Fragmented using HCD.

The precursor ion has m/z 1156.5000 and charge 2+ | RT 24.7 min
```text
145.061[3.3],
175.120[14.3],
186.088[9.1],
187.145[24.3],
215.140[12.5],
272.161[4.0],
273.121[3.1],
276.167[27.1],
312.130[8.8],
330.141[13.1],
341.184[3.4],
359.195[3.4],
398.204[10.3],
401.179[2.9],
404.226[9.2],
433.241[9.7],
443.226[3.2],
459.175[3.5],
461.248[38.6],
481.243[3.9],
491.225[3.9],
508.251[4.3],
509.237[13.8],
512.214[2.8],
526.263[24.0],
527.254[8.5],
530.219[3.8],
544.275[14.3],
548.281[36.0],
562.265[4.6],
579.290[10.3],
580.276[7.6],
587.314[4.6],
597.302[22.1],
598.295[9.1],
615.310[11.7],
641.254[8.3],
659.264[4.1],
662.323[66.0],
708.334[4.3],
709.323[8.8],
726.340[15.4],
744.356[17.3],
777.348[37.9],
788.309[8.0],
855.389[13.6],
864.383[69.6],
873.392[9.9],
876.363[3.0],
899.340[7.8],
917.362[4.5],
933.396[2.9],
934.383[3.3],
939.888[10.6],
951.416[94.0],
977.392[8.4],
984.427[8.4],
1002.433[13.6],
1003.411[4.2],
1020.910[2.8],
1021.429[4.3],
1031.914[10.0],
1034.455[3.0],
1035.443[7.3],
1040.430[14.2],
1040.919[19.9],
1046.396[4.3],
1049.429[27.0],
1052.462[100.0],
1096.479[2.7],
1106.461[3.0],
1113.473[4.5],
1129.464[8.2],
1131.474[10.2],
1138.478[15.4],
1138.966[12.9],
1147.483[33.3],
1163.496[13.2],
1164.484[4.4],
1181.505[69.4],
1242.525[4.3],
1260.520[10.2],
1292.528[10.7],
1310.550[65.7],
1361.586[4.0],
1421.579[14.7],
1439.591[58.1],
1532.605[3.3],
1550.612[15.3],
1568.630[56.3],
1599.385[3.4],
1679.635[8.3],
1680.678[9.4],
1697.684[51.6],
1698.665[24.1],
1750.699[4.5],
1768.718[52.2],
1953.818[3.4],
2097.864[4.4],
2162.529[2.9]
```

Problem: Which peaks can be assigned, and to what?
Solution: 175.120 [y1 +R]; 276.167 [y2 +T]; 404.226 [y3 +Q]; 461.248 [y4 +G]; 548.281 [y5 +S]; 662.323 [y6 +N]; 777.348 [y7 +D]; 864.383 [y8 +S]; 951.416 [y9 +S]; 1052.462 [y10 +T]; 1181.505 [y11 +E]; 1310.550 [y12 +E]; 1439.591 [y13 +E]; 1568.630 [y14 +E]; 1697.684 [y15 +E]; 1768.718 [y16 +A]; 1953.818 [y18 +GQ]; 977.392 [y18++]; 1020.910 [y19++ +S]; 2097.864 [y20 +G]; 1049.429 [y20++]; 215.140 [b2 +TL]; 272.161 [b3 +G]; 359.195 [b4 +S]; 544.275 [b6 +GQ]; 615.310 [b7 +A]; 744.356 [b8 +E]; 873.392 [b9 +E]; 1002.433 [b10 +E]; 1131.474 [b11 +E]; 1260.520 [b12 +E]; 1361.586 [b13 +T]; 933.396 [y9-H2O]; 934.383 [y9-NH3]; 1034.455 [y10-H2O]; 1035.443 [y10-NH3]; 1163.496 [y11-H2O]; 1164.484 [y11-NH3]; 1292.528 [y12-H2O]; 1421.579 [y13-H2O]; 1550.612 [y14-H2O]; 1750.699 [y16-H2O]; 939.888 [y17-H2O++]; 1040.430 [y20-H2O++]; 1040.919 [y20-NH3++]; 341.184 [b4-H2O]; 398.204 [b5-H2O]; 526.263 [b6-H2O]; 527.254 [b6-NH3]; 597.302 [b7-H2O]; 726.340 [b8-H2O]; 855.389 [b9-H2O]; 984.427 [b10-H2O]; 1113.473 [b11-H2O]; 1242.525 [b12-H2O]; 187.145 [a2]; 587.314 [a7]; 1147.483 [precursor-H2O++]; 145.061 [internal GS]; 186.088 [internal GQ]; 273.121 [internal SGQ]; 330.141 [internal GSGQ]; 459.175 [internal AEEE]

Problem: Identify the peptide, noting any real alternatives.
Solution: TLGSGQAEEEEETSSDNSGQTR 99%

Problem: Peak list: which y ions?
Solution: y1, y2, y3, y4, y5, y6, y7, y8, y9, y10, y11, y12, y13, y14, y15, y16, y18, y19 and y20.

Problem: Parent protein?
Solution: Rho guanine nucleotide exchange factor 35 (ARHGEF35, A5YM69), residues 160 to 181; number of other genes with the same peptide: 1.

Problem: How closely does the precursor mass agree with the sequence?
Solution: theoretical_mz=1156.4915; error=+7.4 ppm.